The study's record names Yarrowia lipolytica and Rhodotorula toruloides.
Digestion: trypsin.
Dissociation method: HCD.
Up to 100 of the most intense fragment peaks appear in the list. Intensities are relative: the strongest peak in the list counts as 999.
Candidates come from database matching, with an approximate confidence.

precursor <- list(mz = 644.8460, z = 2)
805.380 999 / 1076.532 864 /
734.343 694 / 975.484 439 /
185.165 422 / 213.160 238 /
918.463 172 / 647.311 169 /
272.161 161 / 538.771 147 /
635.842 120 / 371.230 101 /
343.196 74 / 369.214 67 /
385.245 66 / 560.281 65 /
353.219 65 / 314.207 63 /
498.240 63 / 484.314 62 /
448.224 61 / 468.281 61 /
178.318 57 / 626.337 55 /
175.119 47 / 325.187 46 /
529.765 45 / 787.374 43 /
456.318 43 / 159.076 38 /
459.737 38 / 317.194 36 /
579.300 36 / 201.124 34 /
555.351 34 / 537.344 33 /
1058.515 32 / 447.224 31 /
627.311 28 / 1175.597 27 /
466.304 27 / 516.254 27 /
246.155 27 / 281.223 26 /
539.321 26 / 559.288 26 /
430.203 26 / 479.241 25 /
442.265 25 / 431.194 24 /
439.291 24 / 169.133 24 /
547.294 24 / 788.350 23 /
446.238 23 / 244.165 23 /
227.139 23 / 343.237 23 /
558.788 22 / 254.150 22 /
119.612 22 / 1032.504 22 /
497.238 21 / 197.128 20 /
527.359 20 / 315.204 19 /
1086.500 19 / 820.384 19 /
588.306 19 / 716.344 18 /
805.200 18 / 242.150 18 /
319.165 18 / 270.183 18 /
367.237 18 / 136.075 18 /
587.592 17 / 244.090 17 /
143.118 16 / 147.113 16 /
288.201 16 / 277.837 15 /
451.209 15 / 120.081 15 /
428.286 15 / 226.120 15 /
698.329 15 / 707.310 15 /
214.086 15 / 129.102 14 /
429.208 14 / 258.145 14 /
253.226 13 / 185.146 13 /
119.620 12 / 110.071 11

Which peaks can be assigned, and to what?
175.119: y1+ +R; 246.155: y2+ +A; 317.194: y3+ +A; 446.238: y4+ +E; 560.281: y5+ +N; 647.311: y6+ +S; 734.343: y7+ +S; 805.380: y8+ +A; 918.463: y9+ +L; 459.737: y9++; 975.484: y10+ +G; 1076.532: y11+ +T; 538.771: y11++; 1175.597: y12+ +V; 588.306: y12++; 213.160: b2+ +LV; 314.207: b3+ +T; 371.230: b4+ +G; 484.314: b5+ +L; 555.351: b6+ +A; 429.208: y4-NH3+; 787.374: y8-H2O+; 788.350: y8-NH3+; 479.241: y10-H2O++; 1058.515: y11-H2O+; 529.765: y11-H2O++; 579.300: y12-H2O++; 353.219: b4-H2O+; 466.304: b5-H2O+; 537.344: b6-H2O+; 185.165: a2+; 343.237: a4+; 456.318: a5+; 527.359: a6+; 635.842: precursor-H2O++; 159.076: int. TG; 201.124: int. VT; 242.150: int. GLA; 254.150: int. TGL-H2O; 258.145: int. VTG; 272.161: int. TGL; 343.196: int. TGLA

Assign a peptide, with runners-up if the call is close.
LVTGLASSNEAAR
Probability: 99%

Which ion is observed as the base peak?
What appears at m/z 805.380 is y8+, namely the last 8 residues (ASSNEAAR), charge 1+.

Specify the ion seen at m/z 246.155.
It is y2+ at m/z 246.155: the last 2 residues (AR), charge 1+.

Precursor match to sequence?
-0.6 ppm, based on a calculated m/z of 644.8464.

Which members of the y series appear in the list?
y1, y2, y3, y4, y5, y6, y7, y8, y9, y10, y11 and y12.